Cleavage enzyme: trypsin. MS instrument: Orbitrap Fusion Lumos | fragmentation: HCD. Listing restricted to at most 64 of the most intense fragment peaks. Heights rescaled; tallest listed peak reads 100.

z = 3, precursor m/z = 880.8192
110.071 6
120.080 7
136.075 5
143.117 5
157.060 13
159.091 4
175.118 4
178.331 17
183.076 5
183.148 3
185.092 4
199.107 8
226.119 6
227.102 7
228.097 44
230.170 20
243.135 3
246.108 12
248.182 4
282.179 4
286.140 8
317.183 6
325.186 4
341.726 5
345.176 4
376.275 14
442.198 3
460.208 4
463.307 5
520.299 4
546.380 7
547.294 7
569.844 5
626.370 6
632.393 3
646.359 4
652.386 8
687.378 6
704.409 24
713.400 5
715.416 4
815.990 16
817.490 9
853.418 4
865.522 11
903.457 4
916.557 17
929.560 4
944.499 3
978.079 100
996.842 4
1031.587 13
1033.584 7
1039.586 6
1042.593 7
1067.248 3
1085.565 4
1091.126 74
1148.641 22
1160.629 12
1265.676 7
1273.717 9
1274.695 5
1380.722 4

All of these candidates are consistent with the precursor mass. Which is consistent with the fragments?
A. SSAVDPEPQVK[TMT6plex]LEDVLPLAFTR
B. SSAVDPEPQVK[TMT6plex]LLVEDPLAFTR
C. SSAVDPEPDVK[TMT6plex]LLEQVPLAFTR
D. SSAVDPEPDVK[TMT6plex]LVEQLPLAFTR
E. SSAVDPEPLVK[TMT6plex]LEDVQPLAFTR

SSAVDPEPQVK[TMT6plex]LEDVLPLAFTR (A).

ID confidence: 0.99
Peak labels:
120.08	immonium F
157.06	b2-H2O
175.12	y1
199.11	int. PE-CO
226.12	int. PQ
227.10	int. PE
228.10	b3-H2O
230.17	whole tag
243.14	int. LE
246.11	b3
282.18	int. PLA
286.14	int. AVD
317.18	a4
325.19	int. PQV
345.18	b4
460.21	b5
687.38	y6-NH3
704.41	y6
715.42	int. K[TMT6plex]LED
815.99	y12++
817.49	y7
865.52	y13++
916.56	y8
929.56	y14++
978.08	y15++
1031.59	y9
1033.58	y16-H2O++
1042.59	y16++
1091.13	y17++
1148.64	y18++
1160.63	y10
1273.72	y11